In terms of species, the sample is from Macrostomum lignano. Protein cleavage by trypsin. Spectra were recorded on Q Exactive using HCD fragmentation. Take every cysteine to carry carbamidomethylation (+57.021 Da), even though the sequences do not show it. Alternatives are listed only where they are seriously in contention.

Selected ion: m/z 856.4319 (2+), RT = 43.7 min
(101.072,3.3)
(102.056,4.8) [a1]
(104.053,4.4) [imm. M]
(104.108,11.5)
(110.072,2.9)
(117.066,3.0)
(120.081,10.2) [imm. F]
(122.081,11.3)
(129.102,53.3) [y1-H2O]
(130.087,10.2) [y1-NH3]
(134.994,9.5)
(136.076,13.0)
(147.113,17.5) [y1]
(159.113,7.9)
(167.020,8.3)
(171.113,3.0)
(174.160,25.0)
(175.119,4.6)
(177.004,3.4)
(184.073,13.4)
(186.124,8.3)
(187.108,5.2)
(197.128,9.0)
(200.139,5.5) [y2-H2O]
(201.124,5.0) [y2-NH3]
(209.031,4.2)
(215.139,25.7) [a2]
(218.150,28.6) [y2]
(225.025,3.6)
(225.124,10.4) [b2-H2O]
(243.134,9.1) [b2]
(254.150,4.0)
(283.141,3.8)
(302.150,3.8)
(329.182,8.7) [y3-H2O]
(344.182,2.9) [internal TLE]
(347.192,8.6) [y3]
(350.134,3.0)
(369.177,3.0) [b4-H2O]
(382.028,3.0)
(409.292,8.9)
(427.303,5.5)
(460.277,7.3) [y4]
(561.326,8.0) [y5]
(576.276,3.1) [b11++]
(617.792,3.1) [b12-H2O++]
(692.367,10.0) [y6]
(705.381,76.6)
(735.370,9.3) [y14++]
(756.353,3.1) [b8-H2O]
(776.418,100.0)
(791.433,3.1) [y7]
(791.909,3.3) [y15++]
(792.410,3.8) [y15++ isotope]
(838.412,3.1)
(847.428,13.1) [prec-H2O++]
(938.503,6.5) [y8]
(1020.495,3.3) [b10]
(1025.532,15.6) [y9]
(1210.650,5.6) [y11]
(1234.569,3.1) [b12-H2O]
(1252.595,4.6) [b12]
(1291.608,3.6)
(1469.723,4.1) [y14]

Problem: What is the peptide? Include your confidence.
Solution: ELGSDGKSFVMTLEAK
Posterior probability: 0.99

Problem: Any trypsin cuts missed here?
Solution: Yes, 1: after K7.

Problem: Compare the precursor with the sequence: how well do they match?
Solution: Using the theoretical m/z of 856.4322, one obtains an error of -0.3 ppm.

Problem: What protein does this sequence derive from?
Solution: FABP domain-containing protein (A0A1I8IW94), residues 297 to 312 (not unique: other genes encoding it, 1).